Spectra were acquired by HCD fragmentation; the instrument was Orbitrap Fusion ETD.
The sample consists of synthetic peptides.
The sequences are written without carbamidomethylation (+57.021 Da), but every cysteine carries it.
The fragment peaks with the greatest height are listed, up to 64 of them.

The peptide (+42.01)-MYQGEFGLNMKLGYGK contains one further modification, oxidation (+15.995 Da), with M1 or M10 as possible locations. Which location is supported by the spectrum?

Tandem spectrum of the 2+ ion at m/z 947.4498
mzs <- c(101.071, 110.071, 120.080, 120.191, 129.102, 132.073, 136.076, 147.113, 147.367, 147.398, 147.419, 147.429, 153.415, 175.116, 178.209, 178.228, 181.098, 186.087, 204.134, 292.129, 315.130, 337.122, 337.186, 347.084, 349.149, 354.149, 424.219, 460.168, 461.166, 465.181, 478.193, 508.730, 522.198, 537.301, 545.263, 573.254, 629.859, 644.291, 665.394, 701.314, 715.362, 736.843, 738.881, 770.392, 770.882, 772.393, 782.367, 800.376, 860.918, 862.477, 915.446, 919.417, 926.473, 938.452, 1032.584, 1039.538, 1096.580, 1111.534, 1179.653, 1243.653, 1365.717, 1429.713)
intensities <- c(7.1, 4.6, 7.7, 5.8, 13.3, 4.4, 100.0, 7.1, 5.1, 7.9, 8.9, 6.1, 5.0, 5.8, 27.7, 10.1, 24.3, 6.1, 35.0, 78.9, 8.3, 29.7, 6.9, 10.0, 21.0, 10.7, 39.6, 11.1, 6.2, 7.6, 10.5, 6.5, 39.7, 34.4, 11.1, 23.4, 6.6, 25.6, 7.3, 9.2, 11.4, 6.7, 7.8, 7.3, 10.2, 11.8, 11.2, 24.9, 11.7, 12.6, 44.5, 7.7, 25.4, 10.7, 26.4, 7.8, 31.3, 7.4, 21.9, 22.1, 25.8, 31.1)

Site assignment: M10 ((+42.01)-MYQGEFGLNM(+15.99)KLGYGK). Localization to M10 is in line with b4 at 522.198, y10 at 1096.580 and y13 at 1429.713; localization to M1 is not.

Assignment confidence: confident, 99%
Peak assignments: 147.113 y1 | 204.134 y2 | 424.219 y4 | 537.301 y5 | 665.394 y6 | 926.473 y8 | 1039.538 y9 | 1096.580 y10 | 1243.653 y11 | 1429.713 y13 | 715.362 y13++ | 860.918 y15++ | 337.122 b2 | 465.181 b3 | 522.198 b4 | 129.102 y1-H2O | 862.477 y8-CH4SO | 1032.584 y10-CH4SO | 1179.653 y11-CH4SO | 1365.717 y13-CH4SO | 770.392 y14-H2O++ | 770.882 y14-NH3++ | 915.446 parent-CH4SO++ | 938.452 parent-H2O++ | 186.087 int QG | 292.129 int YQ | 315.130 int QGE | 349.149 int YQG | 478.193 int YQGE | 101.071 imm(Q) | 120.080 imm(F) | 136.076 imm(Y)